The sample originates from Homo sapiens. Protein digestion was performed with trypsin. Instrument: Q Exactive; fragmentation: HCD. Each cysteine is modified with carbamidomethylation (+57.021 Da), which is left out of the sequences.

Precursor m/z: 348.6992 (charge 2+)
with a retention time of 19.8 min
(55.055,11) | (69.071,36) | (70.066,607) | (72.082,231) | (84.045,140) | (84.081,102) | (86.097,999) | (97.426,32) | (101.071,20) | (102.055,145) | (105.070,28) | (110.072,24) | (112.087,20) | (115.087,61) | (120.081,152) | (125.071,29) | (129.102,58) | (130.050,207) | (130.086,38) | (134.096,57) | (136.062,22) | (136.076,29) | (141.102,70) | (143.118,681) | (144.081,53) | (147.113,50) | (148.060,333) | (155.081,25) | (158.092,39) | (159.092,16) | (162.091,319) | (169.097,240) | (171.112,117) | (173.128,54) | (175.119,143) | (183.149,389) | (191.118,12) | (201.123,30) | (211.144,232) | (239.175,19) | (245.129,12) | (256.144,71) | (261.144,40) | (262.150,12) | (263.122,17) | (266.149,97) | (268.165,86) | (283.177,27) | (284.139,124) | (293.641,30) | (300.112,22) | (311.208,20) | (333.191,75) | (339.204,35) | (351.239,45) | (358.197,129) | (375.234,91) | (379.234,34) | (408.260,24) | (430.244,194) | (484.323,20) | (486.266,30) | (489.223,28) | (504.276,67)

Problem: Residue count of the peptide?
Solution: Number of residues: 7.

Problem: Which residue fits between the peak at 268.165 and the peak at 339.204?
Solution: The residue mass of alanine (A) is 71.037, which matches the gap of 71.039.

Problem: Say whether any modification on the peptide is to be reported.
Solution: Nope.

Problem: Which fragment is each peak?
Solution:
y1: 148.060
y2: 261.144
y3: 358.197
b2: 171.112
b3: 268.165
b4: 339.204
y1-H2O: 130.050
a2: 143.118
a4: 311.208
internal PA-CO: 141.102
internal PA: 169.097
internal LP-CO: 183.149
internal LP: 211.144
internal PAP: 266.149
internal LPAP: 379.234
imm. P: 70.066
imm. E-H2O: 84.045
imm. L/I: 86.097
imm. E: 102.055

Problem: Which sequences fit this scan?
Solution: GLPAPIE
Confidence: fairly confident, 95%

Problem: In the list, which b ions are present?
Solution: b2, b3 and b4.

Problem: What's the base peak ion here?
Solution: m/z 86.097: imm. L/I, the immonium ion of leucine or isoleucine.

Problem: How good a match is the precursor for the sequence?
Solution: Referenced to the computed m/z of 348.7000, the error is -2.2 ppm.

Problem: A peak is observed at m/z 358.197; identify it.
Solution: Identity of m/z 358.197: y3 - the last 3 residues (PIE), charge 1+.